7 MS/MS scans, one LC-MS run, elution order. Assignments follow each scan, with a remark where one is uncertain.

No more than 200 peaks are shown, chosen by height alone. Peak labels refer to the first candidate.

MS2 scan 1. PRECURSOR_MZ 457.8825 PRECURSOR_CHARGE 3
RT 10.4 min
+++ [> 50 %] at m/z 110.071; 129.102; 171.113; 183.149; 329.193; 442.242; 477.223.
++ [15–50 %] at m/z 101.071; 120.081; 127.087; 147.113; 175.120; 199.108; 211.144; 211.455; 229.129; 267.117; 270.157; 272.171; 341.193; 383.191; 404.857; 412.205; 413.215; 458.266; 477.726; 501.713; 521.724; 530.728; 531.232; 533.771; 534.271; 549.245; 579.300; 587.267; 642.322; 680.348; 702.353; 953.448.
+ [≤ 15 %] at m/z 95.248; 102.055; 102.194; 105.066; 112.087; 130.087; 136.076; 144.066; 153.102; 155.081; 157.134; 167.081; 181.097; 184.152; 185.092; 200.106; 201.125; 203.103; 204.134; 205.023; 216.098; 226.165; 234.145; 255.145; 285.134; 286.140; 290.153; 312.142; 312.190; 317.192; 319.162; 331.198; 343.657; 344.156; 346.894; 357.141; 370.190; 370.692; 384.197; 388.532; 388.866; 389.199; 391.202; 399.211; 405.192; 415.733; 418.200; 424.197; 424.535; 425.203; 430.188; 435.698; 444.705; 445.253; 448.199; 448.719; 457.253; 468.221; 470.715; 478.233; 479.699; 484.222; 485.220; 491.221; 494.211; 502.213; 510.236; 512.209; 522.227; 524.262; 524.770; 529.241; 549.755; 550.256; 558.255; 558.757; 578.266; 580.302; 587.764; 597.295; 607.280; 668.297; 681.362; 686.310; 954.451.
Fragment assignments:
175.120  y1
448.199  y3
549.245  y4
686.310  y5
343.657  y5++
444.705  y7++
530.728  y9++
587.267  y10++
199.108  b2
312.190  b3
412.205  b8++
270.157  y2-H2O
136.076  y2-NH3++
430.188  y3-H2O
531.232  y4-H2O
668.297  y5-H2O
435.698  y7-H2O++
521.724  y9-H2O++
578.266  y10-H2O++
181.097  b2-H2O
171.113  a2
286.140  int LGD
383.191  int PLGD
110.071  imm. H
112.087  imm. R-NH3
344.156  y5++ iso1
384.197  int PLGD iso1
522.227  y9-H2O++ iso1
587.764  y10++ iso1
Matches:
1. TPLGDTTHTC(cam)P(ox)R	medium
Measured neutral mass: 1370.626 Da

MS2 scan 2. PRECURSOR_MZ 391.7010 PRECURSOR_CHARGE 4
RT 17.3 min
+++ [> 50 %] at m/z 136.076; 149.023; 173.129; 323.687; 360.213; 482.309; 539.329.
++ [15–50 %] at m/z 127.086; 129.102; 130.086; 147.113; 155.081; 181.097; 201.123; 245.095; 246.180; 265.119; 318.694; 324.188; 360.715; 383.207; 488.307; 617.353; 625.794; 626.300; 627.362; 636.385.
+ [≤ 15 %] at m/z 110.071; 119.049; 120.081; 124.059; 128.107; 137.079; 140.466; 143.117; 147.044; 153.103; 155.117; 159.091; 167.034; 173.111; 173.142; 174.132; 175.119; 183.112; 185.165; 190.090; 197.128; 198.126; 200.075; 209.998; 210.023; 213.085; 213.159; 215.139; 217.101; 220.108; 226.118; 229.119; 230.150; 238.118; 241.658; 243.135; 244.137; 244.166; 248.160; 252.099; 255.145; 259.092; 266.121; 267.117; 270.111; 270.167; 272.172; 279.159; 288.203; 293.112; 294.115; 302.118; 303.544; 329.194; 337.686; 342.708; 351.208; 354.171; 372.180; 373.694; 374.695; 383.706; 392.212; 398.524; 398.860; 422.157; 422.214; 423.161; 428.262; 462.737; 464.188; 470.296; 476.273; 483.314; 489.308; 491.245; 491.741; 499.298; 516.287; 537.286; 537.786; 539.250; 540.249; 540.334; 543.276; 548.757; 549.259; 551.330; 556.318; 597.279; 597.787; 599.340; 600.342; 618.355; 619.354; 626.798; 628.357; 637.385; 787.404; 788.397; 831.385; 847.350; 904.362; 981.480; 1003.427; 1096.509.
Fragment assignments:
175.119  y1
272.172  y2
329.194  y3
428.262  y4
499.298  y5
556.318  y6
627.362  y7
255.145  y2-NH3
270.111  b3-H2O
Matches:
1. GETGPSGPVGPAGAVGPR via the M+1 peak	medium
Measured neutral mass: 1562.775 Da (M+1 peak)

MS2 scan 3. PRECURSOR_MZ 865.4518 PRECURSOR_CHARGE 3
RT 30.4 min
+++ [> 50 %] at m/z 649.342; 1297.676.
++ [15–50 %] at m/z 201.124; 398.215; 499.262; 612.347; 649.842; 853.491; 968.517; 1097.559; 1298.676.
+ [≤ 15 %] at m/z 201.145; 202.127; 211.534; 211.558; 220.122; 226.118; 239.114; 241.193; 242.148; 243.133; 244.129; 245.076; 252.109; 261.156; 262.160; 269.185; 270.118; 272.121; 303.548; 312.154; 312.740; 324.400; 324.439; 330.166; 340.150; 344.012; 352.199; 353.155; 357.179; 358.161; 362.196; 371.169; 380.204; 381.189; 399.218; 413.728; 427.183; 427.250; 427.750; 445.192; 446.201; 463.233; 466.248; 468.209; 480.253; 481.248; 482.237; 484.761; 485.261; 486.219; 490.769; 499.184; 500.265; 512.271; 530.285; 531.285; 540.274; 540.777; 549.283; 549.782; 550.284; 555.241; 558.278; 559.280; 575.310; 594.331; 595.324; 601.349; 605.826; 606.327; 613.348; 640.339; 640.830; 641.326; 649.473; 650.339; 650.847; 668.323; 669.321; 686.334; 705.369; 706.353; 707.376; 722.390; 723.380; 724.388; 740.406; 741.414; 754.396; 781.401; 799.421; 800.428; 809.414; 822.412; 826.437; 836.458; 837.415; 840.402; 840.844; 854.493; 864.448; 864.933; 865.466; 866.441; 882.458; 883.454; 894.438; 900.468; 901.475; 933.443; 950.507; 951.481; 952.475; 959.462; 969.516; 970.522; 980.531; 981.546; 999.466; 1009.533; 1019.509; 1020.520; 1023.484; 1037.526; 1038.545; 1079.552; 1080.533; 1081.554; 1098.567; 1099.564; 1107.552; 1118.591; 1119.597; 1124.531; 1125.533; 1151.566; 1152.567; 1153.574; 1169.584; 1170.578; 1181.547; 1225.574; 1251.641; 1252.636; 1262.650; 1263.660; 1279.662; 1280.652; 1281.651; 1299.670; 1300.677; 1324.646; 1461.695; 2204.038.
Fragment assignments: none made
Matches: unassigned
Measured neutral mass: 2593.334 Da

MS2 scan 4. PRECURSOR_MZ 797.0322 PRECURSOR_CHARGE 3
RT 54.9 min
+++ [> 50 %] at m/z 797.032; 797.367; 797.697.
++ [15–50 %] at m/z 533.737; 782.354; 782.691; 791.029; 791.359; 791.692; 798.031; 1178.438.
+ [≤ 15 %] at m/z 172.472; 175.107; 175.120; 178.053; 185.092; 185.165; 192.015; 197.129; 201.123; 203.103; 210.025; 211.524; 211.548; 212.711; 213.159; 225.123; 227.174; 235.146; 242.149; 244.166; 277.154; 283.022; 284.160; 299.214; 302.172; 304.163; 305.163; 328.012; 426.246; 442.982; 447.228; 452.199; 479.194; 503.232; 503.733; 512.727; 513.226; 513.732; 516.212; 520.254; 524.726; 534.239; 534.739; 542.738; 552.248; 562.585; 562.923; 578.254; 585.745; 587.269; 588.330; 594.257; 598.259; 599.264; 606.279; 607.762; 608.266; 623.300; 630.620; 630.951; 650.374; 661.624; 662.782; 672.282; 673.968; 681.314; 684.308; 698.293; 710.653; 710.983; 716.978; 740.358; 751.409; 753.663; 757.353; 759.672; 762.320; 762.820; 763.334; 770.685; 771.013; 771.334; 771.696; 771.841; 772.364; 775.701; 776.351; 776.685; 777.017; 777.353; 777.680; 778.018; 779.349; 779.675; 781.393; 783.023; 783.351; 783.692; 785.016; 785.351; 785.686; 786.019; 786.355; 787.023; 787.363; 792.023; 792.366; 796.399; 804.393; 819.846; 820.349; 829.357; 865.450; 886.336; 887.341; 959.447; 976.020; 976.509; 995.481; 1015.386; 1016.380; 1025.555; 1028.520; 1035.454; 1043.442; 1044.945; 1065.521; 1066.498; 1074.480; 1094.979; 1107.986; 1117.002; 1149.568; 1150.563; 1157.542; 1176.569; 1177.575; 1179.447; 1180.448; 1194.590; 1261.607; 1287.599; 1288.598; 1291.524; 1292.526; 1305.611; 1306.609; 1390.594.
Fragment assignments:
175.120  y1
650.374  y5
751.409  y6
865.450  y7
1065.521  y9
1194.590  y10
740.358  y12++
804.393  y13++
1074.480  y17++
242.149  b2
533.737  b8++
598.259  b9++
662.782  b10++
698.293  b11++
762.820  b12++
819.846  b13++
1107.986  b18++
520.254  y4-NH3
1176.569  y10-H2O
1305.611  y11-H2O
225.123  b2-NH3
524.726  b8-H2O++
791.029  parent-H2O+++
797.032  parent+++
534.239  b8++ iso1
534.739  b8++ iso2
791.359  parent-H2O+++ iso1
791.692  parent-H2O+++ iso2
792.023  parent-H2O+++ iso3
797.367  parent+++ iso1
797.697  parent+++ iso2
798.031  parent+++ iso3
820.349  b13++ iso1
1177.575  y10-H2O iso1
1306.609  y11-H2O iso1
Matches:
1. LQEEMLQREEAENTLQSFR, carrying a potassium ion in place of a proton (+37.956 Da) at an undetermined site	fairly high
Organism: Homo sapiens | Measured neutral mass: 2388.075 Da

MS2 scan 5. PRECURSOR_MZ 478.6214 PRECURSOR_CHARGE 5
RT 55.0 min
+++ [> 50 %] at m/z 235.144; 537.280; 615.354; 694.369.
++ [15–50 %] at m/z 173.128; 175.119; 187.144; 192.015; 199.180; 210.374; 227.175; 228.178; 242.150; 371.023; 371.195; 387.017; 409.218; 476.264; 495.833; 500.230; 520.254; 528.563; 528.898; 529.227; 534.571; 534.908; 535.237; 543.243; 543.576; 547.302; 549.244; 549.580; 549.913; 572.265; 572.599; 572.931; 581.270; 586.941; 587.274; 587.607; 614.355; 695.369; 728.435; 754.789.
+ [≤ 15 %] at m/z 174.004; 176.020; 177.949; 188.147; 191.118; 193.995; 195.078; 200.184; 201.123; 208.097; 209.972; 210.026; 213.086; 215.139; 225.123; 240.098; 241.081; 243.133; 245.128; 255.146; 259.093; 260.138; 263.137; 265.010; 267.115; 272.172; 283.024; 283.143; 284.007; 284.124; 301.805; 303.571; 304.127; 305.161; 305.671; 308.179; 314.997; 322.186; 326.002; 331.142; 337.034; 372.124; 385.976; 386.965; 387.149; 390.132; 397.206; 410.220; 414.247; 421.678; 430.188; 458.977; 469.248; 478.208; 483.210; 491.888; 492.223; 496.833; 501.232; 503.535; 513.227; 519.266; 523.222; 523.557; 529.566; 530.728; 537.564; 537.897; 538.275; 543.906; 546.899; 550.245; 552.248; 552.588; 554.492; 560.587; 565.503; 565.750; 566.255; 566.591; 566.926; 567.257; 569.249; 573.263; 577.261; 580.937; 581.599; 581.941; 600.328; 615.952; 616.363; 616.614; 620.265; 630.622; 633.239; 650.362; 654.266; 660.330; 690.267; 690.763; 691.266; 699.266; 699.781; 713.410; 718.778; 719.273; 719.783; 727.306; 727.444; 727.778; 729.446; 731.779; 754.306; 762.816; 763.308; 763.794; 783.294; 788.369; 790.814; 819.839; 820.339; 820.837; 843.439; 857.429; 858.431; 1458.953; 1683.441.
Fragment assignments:
175.119  y1
322.186  y2
409.218  y3
537.280  y4
650.362  y5
552.248  y9++
549.244  y13+++
586.941  y14+++
630.622  y15+++
242.150  b2
371.195  b3
500.230  b4
762.816  b12++
819.839  b13++
305.161  y2-NH3
519.266  y4-H2O
520.254  y4-NH3
260.138  y4-H2O++
543.243  y9-H2O++
225.123  b2-NH3
483.210  b4-NH3
754.306  b12-NH3++
372.124  int EEM-H2O
387.149  int QEE
390.132  int EEM
410.220  y3 iso1
501.232  b4 iso1
549.580  y13+++ iso1
549.913  y13+++ iso2
550.245  y13+++ iso3
587.274  y14+++ iso1
587.607  y14+++ iso2
820.339  b13++ iso1
820.837  b13++ iso2
Matches:
1. LQEEMLQREEAENTLQSFR plus a calcium ion in place of two protons (+37.947 Da), site not determined	fairly high
Organism: Homo sapiens | Measured neutral mass: 2388.071 Da

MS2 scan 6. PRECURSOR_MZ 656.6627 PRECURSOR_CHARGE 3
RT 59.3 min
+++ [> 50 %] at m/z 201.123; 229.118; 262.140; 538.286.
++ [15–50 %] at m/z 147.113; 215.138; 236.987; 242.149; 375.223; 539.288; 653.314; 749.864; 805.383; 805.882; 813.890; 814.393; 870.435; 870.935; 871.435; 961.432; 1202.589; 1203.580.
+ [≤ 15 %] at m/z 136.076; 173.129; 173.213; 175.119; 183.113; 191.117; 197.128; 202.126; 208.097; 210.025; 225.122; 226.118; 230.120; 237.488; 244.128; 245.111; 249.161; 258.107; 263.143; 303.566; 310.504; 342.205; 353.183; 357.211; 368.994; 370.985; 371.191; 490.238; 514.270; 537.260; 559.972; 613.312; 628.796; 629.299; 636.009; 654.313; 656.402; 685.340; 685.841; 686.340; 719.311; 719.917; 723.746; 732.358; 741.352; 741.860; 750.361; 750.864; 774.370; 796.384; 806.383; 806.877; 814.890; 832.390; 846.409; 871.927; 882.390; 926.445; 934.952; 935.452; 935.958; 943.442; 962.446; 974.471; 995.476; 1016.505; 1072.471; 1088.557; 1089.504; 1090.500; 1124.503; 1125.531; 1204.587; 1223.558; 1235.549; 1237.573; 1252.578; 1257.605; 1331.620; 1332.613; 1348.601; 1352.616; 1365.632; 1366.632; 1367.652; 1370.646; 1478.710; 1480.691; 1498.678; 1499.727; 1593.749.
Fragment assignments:
147.113  y1
262.140  y2
375.223  y3
538.286  y4
653.314  y5
628.796  y10++
685.340  y11++
749.864  y12++
813.890  y13++
870.435  y14++
934.952  y15++
229.118  b2
342.205  b3
1593.749  b13
244.128  y2-H2O
245.111  y2-NH3
357.211  y3-H2O
1125.531  y9-NH3
1480.691  y12-H2O
741.352  y12-NH3++
805.383  y13-NH3++
926.445  y15-NH3++
201.123  a2
242.149  int LQ
258.107  int QE
353.183  int ELQ-H2O
371.191  int ELQ
490.238  int DRFA
136.076  imm. Y
202.126  a2 iso1
230.120  b2 iso1
263.143  y2 iso1
539.288  y4 iso1
654.313  y5 iso1
685.841  y11++ iso1
686.340  y11++ iso2
741.860  y12-NH3++ iso1
750.361  y12++ iso1
750.864  y12++ iso2
805.882  y13-NH3++ iso1
806.383  y13-NH3++ iso2
806.877  y13-NH3++ iso3
814.393  y13++ iso1
814.890  y13++ iso2
870.935  y14++ iso1
871.435  y14++ iso2
935.452  y15++ iso1
935.958  y15++ iso2
Matches:
1. VELQELNDRFAN(deam)YIDK	fairly high
Precursor error: +1.3 ppm | Explained intensity: 68% | Bond coverage: 11 of 15 | Organism: Homo sapiens | Measured neutral mass: 1966.966 Da

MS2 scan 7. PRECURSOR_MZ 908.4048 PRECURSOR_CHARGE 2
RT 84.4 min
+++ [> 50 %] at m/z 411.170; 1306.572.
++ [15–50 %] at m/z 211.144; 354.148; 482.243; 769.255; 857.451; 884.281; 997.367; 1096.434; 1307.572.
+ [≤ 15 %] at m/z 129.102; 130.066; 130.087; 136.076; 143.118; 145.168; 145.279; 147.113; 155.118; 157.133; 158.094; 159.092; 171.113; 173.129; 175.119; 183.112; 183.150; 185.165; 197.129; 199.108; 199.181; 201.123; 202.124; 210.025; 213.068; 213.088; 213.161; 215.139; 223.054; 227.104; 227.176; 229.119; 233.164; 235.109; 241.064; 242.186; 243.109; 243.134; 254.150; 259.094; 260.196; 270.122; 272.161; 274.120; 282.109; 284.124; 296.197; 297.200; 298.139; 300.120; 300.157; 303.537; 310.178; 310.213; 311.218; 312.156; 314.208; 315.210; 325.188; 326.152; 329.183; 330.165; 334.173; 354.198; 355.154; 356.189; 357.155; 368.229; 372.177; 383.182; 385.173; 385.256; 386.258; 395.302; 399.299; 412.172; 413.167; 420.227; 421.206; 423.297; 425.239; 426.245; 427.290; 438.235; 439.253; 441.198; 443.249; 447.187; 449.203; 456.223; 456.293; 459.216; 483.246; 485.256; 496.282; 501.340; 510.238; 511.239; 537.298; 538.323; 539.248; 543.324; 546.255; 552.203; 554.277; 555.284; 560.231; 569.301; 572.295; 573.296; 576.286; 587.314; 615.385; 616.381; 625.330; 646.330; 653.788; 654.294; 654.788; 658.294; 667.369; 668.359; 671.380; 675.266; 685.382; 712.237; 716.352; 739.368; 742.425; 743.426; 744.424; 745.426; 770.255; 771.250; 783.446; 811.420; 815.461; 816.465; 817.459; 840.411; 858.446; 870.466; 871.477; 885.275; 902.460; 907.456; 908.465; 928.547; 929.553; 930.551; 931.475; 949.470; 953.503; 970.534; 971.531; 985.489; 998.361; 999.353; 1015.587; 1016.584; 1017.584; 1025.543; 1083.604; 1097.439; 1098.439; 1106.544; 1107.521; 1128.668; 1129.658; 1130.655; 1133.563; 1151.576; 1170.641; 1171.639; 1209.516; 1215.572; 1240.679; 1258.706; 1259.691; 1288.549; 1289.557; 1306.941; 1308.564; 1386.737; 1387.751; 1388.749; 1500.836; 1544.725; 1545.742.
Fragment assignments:
175.119  y1
552.203  y4
712.237  y5
769.255  y6
884.281  y7
997.367  y8
1096.434  y9
1209.516  y10
1306.572  y11
653.788  y11++
241.064  b2
354.148  b3
411.170  b4
510.238  b5
158.094  y1-NH3
1288.549  y11-H2O
223.054  b2-H2O
213.068  a2
326.152  a3
482.243  a5
143.118  int LG-CO
171.113  int LG
183.150  int PL-CO
185.165  int LV-CO
197.129  int VP
201.123  int LD-CO
211.144  int PL
213.161  int LV
229.119  int LD
254.150  int GVP
310.213  int VPL
423.297  int PLVL
538.323  int PLVLD
202.124  int LD-CO iso1
311.218  int VPL iso1
355.154  b3 iso1
412.172  b4 iso1
483.246  a5 iso1
511.239  b5 iso1
654.294  y11++ iso1
770.255  y6 iso1
1097.439  y9 iso1
1098.439  y9 iso2
1307.572  y11 iso1
1308.564  y11 iso2
Matches:
1. C(pyrocam)PLGVPLVLDGC(cam)GC(cam)C(cam)R	medium
Measured neutral mass: 1814.795 Da

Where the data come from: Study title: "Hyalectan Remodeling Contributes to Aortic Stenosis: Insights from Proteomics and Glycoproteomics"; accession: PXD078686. Organism(s): Homo sapiens. Sample conditions: material: aortic valve leaflet; extract: 4 M guanidine hydrochloride extract (core matrisome), deglycosylated. Enzymatic digestion was performed using trypsin. Fragmentation: HCD; instrument: Q Exactive HF.